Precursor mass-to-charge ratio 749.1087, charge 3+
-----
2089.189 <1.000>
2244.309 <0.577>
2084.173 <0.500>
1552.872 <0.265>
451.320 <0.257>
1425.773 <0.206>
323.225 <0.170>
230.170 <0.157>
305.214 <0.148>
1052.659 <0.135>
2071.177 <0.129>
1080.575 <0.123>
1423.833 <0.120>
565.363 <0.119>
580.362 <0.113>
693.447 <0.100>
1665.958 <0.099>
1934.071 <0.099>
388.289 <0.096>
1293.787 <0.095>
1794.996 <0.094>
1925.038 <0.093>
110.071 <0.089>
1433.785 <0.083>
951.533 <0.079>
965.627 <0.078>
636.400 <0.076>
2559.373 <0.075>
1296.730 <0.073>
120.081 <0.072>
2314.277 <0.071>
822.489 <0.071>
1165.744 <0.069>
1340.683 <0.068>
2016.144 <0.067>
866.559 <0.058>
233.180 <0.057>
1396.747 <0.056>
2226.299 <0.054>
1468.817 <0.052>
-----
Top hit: [TMTpro]-EK[TMTpro]VSIEEELEK[TMTpro]
P(correct): 99%
Mods: a TMTpro tag on the N-terminus, a TMTpro tag on K2 and a TMTpro tag on K11 | Elemental formula: C81[13C]21H172N16[15N]6O32 | Calculated monoisotopic mass: 2244.3035 Da | Cleavages seen: 9 of 10 | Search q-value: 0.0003 | Precursor neutral mass: 2244.304 Da | Residues whose order the peaks leave open: E1-K2
Annotation: y1 at 451.32 | y2 at 580.36 | y3 at 693.45 | y4 at 822.49 | y5 at 951.53 | y6 at 1080.58 | b2 at 866.56 | b3 at 965.63 | b4 at 1052.66 | b5 at 1165.74 | b7 at 1423.83 | b8 at 1552.87 | b9 at 1665.96 | b10 at 1795.00 | whole tag at 305.21

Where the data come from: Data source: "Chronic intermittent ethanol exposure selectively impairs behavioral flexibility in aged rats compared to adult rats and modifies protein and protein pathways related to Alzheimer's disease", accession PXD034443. The origin of the sample is Rattus norvegicus. The sample: material: hippocampus; time: young adult (8 weeks old at start); tmt mix: ethanol gavage and water gavage rats; fraction: 19. Proteins were proteolysed with trypsin. The instrument in this experiment was Q Exactive HF.